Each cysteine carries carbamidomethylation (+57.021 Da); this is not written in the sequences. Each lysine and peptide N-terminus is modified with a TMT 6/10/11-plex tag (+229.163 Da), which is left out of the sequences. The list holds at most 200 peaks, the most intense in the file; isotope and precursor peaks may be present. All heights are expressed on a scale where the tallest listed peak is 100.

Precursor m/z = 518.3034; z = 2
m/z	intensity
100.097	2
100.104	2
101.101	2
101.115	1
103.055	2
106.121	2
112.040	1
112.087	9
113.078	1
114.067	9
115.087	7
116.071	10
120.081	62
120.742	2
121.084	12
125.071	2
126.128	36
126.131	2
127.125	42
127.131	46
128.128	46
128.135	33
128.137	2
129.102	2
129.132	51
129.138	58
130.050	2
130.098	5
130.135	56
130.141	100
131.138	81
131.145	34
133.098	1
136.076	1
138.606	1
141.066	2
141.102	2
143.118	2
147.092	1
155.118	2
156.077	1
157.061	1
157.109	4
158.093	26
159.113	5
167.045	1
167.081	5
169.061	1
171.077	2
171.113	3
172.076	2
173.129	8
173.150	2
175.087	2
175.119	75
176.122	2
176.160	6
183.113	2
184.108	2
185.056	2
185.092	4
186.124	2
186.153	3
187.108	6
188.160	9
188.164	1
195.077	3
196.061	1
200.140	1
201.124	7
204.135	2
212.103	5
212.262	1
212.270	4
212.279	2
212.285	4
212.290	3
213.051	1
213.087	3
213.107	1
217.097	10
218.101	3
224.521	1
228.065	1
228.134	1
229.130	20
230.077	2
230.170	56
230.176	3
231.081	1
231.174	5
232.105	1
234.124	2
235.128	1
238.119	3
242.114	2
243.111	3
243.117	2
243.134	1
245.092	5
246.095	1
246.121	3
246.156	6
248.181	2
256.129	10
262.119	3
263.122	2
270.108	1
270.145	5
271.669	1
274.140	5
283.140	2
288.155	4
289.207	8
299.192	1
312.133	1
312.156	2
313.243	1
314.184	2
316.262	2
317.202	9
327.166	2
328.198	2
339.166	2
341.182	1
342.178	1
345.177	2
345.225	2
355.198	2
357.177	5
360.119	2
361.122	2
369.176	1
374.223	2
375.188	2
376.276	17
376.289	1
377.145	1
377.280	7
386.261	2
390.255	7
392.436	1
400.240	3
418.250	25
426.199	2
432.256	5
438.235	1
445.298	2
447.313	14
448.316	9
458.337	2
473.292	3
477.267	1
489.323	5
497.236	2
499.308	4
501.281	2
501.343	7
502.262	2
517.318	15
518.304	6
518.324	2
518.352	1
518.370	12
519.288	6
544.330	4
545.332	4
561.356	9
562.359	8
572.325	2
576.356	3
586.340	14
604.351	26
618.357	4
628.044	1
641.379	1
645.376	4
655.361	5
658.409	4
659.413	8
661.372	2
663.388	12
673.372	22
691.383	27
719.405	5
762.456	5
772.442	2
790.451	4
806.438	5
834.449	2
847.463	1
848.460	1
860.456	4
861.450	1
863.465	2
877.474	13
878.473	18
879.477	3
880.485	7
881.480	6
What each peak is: 175.12 -> y1, 246.16 -> y2, 345.23 -> y3, 432.26 -> y4, 618.36 -> y6, 719.41 -> y7, 317.20 -> b1, 418.25 -> b2, 604.35 -> b4, 691.38 -> b5, 790.45 -> b6, 157.11 -> y1-H2O, 158.09 -> y1-NH3, 229.13 -> y2-NH3, 328.20 -> y3-NH3, 501.28 -> y5-H2O, 502.26 -> y5-NH3, 400.24 -> b2-H2O, 499.31 -> b3-H2O, 586.34 -> b4-H2O, 673.37 -> b5-H2O, 772.44 -> b6-H2O, 289.21 -> a1, 390.26 -> a2, 489.32 -> a3, 576.36 -> a4, 663.39 -> a5, 762.46 -> a6, 518.30 -> precursor++, 256.13 -> int VSS-H2O, 270.15 -> int TVS-H2O, 274.14 -> int VSS, 288.16 -> int TVS, 345.18 -> int SSVA, 375.19 -> int TVSS, 112.09 -> imm R-NH3, 230.17 -> tag ion, 126.13 -> reporter ion, 126.13 -> reporter ion, 127.13 -> reporter ion, 127.13 -> reporter ion, 128.13 -> reporter ion, 128.14 -> reporter ion, 128.14 -> reporter ion, 129.13 -> reporter ion, 129.14 -> reporter ion, 130.14 -> reporter ion, 130.14 -> reporter ion, 131.14 -> reporter ion, 131.15 -> reporter ion, 176.12 -> y1 isotope, 231.17 -> tag ion isotope
Ranked matches:
  STVSSVAR, probability 99%
Modified residues: only the fixed ones
Molecular formula: C40[13C]4H79N12[15N]O15
Calculated mass: 1034.5923 Da
Error: -0.1 ppm
Intensity explained: 65%
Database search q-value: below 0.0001
Taxon: Drosophila melanogaster
Neutral mass: 1034.592 Da
Order not shown by the fragments: V3-S4

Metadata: The sample derives from Drosophila melanogaster. Digested with trypsin. The method of fragmentation was HCD.